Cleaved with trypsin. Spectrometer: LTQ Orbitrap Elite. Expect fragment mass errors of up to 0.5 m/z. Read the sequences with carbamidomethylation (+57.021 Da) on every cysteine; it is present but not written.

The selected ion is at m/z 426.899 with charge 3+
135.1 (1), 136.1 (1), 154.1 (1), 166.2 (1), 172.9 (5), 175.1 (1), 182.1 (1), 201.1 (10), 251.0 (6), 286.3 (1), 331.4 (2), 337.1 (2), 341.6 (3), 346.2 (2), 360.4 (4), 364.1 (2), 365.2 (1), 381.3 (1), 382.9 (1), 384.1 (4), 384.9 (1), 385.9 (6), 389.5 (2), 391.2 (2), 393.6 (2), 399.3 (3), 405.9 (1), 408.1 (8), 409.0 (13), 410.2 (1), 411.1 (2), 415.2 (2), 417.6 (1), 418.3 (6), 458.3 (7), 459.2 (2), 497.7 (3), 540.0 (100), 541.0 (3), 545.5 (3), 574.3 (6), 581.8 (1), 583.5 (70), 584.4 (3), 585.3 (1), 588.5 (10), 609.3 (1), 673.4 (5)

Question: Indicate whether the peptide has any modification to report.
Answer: No, none.

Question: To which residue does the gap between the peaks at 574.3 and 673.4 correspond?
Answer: Subtraction gives 99.1, which matches the residue mass of valine (V) (99.1).

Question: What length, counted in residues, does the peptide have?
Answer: Peptide length = 10 residues.

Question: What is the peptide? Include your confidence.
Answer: ISYEIVQDRR (confident, 99%)

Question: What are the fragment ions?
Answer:
| m/z | ion |
|---|---|
| 201.1 | b(2) |
| 346.2 | b(3)-H2O |
| 364.1 | b(3) |
| 408.1 | b(7)-H2O++ |
| 458.3 | y(7)++ |
| 540.0 | y(8)++ |
| 574.3 | y(4) |
| 583.5 | y(9)++ |
| 673.4 | y(5) |

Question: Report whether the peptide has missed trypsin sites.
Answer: 1, after R9.

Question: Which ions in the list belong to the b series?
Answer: b2 and b3.

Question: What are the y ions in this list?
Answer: y4, y5, y7, y8 and y9.